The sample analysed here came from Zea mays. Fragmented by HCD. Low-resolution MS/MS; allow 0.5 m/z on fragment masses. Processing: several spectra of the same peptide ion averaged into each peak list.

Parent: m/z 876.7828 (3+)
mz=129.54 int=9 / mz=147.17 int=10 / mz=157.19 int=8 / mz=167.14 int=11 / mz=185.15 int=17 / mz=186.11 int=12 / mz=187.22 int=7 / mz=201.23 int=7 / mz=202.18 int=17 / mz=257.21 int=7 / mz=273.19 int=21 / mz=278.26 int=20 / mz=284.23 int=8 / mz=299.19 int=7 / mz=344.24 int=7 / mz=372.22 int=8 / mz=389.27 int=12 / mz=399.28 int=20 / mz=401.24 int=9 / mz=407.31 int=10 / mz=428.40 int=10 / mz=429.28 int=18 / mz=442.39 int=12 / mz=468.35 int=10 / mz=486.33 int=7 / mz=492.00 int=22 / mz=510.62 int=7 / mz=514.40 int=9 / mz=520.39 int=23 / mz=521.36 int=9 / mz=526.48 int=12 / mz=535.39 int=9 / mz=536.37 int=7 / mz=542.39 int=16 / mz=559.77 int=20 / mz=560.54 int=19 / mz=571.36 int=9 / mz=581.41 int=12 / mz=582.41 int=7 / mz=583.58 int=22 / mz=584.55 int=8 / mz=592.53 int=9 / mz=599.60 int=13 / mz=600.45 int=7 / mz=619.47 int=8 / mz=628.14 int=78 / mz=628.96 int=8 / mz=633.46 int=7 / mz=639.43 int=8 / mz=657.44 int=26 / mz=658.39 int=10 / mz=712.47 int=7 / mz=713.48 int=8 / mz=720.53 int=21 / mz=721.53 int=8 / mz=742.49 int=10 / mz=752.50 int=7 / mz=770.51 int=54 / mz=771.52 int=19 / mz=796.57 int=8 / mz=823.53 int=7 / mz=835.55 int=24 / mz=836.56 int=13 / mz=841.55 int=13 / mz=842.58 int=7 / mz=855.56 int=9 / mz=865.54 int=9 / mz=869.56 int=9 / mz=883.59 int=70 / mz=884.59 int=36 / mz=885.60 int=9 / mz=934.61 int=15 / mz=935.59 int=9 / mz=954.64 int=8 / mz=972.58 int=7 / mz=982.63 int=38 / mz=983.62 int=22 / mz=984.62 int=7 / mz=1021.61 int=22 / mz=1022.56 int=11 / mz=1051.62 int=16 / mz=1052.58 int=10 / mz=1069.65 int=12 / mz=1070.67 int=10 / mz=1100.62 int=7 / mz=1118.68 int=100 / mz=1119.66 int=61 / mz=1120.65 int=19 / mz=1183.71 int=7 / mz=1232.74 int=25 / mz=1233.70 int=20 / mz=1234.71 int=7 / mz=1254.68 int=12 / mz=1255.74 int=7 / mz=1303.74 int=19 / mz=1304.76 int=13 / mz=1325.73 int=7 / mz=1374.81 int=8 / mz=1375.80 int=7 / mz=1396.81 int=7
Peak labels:
147.17  y1 +K
278.26  y2 +M
407.31  y3 +E
520.39  y4 +L
633.46  y5 +I
720.53  y6 +S
835.55  y7 +D
934.61  y8 +V
1021.61  y9 +S
1118.68  y10 +P
1232.74  y11 +N
1303.74  y12 +A
1374.81  y13 +A
429.28  b4
542.39  b5 +I
657.44  b6 +D
770.51  b7 +I
883.59  b8 +L
442.39  b8++
982.63  b9 +V
492.00  b9++
1069.65  b10 +S
535.39  b10++
1183.71  b11 +N
592.53  b11++
1254.68  b12 +A
628.14  b12++
1325.73  b13 +A
1396.81  b14 +A
389.27  y3-H2O
639.43  b6-H2O
752.50  b7-H2O
865.54  b8-H2O
1051.62  b10-H2O
514.40  a5
742.49  a7
855.56  a8
954.64  a9
521.36  y4 iso1
658.39  b6 iso1
721.53  y6 iso1
771.52  b7 iso1
836.56  y7 iso1
884.59  b8 iso1
935.59  y8 iso1
983.62  b9 iso1
1022.56  y9 iso1
1052.58  b10-H2O iso1
1070.67  b10 iso1
1119.66  y10 iso1
1233.70  y11 iso1
1255.74  b12 iso1
1304.76  y12 iso1
1375.80  y13 iso1
Candidate peptides:
  SFGHIDILVSNAAANPSVDSILEMK (very strong, 99%)
Intensity explained: 69%; Backbone bonds with an ion: 21 of 24